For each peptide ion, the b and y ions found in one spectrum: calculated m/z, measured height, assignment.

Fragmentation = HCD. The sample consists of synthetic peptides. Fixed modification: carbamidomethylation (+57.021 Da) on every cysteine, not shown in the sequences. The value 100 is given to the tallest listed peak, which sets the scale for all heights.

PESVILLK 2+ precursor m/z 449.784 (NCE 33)
147.113 -> 100 <y1>;
227.103 -> 71 <b2>;
260.197 -> 73 <y2>;
314.135 -> 42 <b3>;
373.281 -> 55 <y3>;
413.203 -> 72 <b4>;
486.365 -> 30 <y4>;
526.287 -> 68 <b5>;
585.433 -> 10 <y5>;
639.371 -> 21 <b6>;
672.465 -> 98 <y6>;
752.455 -> 1 <b7>;
801.508 -> 87 <y7>

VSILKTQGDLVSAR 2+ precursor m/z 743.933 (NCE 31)
175.119 -> 6 <y1>;
187.108 -> 8 <b2>;
300.192 -> 19 <b3>;
333.188 -> 6 <y3>;
413.276 -> 8 <b4>;
432.257 -> 4 <y4>;
537.799 -> 28 <y10++>;
541.371 -> 1 <b5>;
545.341 -> 18 <y5>;
594.341 -> 21 <y11++>;
642.419 -> 7 <b6>;
650.883 -> 12 <y12++>;
660.367 -> 3 <y6>;
694.399 -> 13 <y13++>;
717.389 -> 25 <y7>;
770.477 -> 3 <b7>;
845.448 -> 30 <y8>;
942.525 -> 3 <b9>;
946.495 -> 100 <y9>;
1074.590 -> 43 <y10>;
1187.674 -> 17 <y11>;
1300.758 -> 2 <y12>

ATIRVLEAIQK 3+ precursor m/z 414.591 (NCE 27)
147.113 -> 10 <y1>;
173.092 -> 14 <b2>;
221.642 -> 4 <b4++>;
230.150 -> 1 <y4++>;
271.176 -> 2 <b5++>;
275.171 -> 12 <y2>;
327.719 -> 1 <b6++>;
388.255 -> 7 <y3>;
392.240 -> 2 <b7++>;
442.277 -> 8 <b4>;
459.293 -> 19 <y4>;
478.798 -> 14 <y8++>;
535.340 -> 100 <y9++>;
541.346 -> 17 <b5>;
585.864 -> 69 <y10++>;
588.335 -> 21 <y5>;
654.430 -> 9 <b6>;
701.419 -> 3 <y6>;
783.472 -> 8 <b7>;
800.488 -> 2 <y7>;
854.509 -> 3 <b8>

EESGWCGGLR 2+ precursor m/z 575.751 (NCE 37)
175.119 -> 22 <y1>;
259.092 -> 10 <b2>;
281.642 -> 2 <y5++>;
288.203 -> 3 <y2>;
345.224 -> 7 <y3>;
346.124 -> 1 <b3>;
374.682 -> 2 <y6++>;
402.246 -> 52 <y4>;
562.277 -> 100 <y5>;
748.356 -> 21 <y6>;
805.377 -> 28 <y7>;
892.409 -> 54 <y8>;
1021.452 -> 2 <y9>

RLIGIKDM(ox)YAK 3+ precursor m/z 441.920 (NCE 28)
147.113 -> 31 <y1>;
218.150 -> 14 <y2>;
270.192 -> 12 <b2>;
381.213 -> 10 <y3>;
383.277 -> 17 <b3>;
386.189 -> 24 <y6++>;
398.756 -> 29 <b7++>;
440.298 -> 100 <b4>;
442.731 -> 2 <y7++>;
471.242 -> 5 <y8++>;
472.273 -> 24 <b8++>;
528.249 -> 14 <y4>;
553.382 -> 100 <b5>;
553.805 -> 12 <b9++>;
589.324 -> 7 <b10++>;
643.276 -> 52 <y5>;
681.477 -> 10 <b6>;
771.371 -> 26 <y6>;
796.504 -> 5 <b7>;
941.476 -> 2 <y8>

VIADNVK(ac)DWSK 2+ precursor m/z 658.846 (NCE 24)
147.113 -> 2 <y1>;
213.160 -> 40 <b2>;
234.145 -> 5 <y2>;
284.197 -> 8 <b3>;
399.224 -> 4 <b4>;
420.224 -> 5 <y3>;
459.738 -> 2 <y7++>;
513.267 -> 3 <b5>;
517.251 -> 1 <y8++>;
535.251 -> 11 <y4>;
552.770 -> 12 <y9++>;
609.312 -> 9 <y10++>;
612.335 -> 4 <b6>;
705.357 -> 24 <y5>;
782.441 -> 2 <b7>;
804.425 -> 7 <y6>;
897.468 -> 2 <b8>;
918.468 -> 11 <y7>;
1033.495 -> 22 <y8>;
1083.547 -> 1 <b9>;
1104.532 -> 100 <y9>;
1217.616 -> 3 <y10>

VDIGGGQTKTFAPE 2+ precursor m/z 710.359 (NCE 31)
148.060 -> 3 <y1>;
215.103 -> 7 <b2>;
245.113 -> 100 <y2>;
316.150 -> 8 <y3>;
328.187 -> 1 <b3>;
385.208 -> 1 <b4>;
627.310 -> 3 <b7>;
692.361 -> 2 <y6>;
728.357 -> 2 <b8>;
793.409 -> 2 <y7>;
856.452 -> 1 <b9>;
921.468 -> 2 <y8>;
957.500 -> 2 <b10>;
978.489 -> 1 <y9>;
1035.510 -> 2 <y10>;
1092.532 -> 7 <y11>;
1104.568 -> 3 <b11>;
1175.605 -> 15 <b12>

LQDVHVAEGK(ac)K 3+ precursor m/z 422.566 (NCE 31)
147.113 -> 22 <y1>;
242.150 -> 12 <b2>;
297.156 -> 7 <b5++>;
317.218 -> 11 <y2>;
357.177 -> 14 <b3>;
374.240 -> 32 <y3>;
405.727 -> 81 <y7++>;
455.261 -> 14 <y8++>;
503.282 -> 22 <y4>;
512.775 -> 22 <y9++>;
574.320 -> 100 <y5>;
576.804 -> 14 <y10++>;
593.304 -> 10 <b5>;
673.388 -> 71 <y6>;
810.447 -> 30 <y7>;
909.515 -> 6 <y8>

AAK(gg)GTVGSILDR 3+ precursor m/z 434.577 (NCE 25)
143.081 -> 6 <b2>;
175.119 -> 12 <y1>;
202.119 -> 1 <y3++>;
258.661 -> 11 <y4++>;
272.148 -> 2 <b5++>;
290.146 -> 16 <y2>;
302.177 -> 4 <y5++>;
321.682 -> 12 <b6++>;
330.687 -> 3 <y6++>;
350.193 -> 1 <b7++>;
385.219 -> 7 <b3>;
393.709 -> 2 <b8++>;
403.230 -> 100 <y3>;
442.241 -> 2 <b4>;
450.251 -> 2 <b9++>;
516.314 -> 31 <y4>;
543.289 -> 22 <b5>;
580.325 -> 10 <y10++>;
603.346 -> 28 <y5>;
615.844 -> 2 <y11++>;
642.357 -> 27 <b6>;
660.367 -> 73 <y6>;
699.378 -> 7 <b7>;
759.436 -> 5 <y7>;
786.410 -> 14 <b8>;
860.484 -> 1 <y8>;
899.495 -> 3 <b9>;
917.505 -> 3 <y9>

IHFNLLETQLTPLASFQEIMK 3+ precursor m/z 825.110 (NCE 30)
147.113 -> 7 <y1>;
251.150 -> 17 <b2>;
278.153 -> 6 <y2>;
369.719 -> 3 <b6++>;
391.237 -> 2 <y3>;
398.219 -> 7 <b3>;
434.240 -> 2 <b7++>;
484.764 -> 7 <b8++>;
512.262 -> 9 <b4>;
520.280 -> 3 <y4>;
548.793 -> 3 <b9++>;
582.310 -> 32 <y10++>;
605.335 -> 6 <b10++>;
625.346 -> 25 <b5>;
632.834 -> 6 <y11++>;
648.339 -> 7 <y5>;
655.859 -> 9 <b11++>;
738.430 -> 25 <b6>;
795.407 -> 7 <y6>;
867.472 -> 33 <b7>;
882.439 -> 24 <y7>;
953.476 -> 38 <y8>;
968.520 -> 10 <b8>;
1066.560 -> 13 <y9>;
1096.579 -> 32 <b9>;
1163.613 -> 100 <y10>;
1209.663 -> 10 <b10>;
1264.661 -> 17 <y11>;
1310.710 -> 8 <b11>;
1377.745 -> 5 <y12>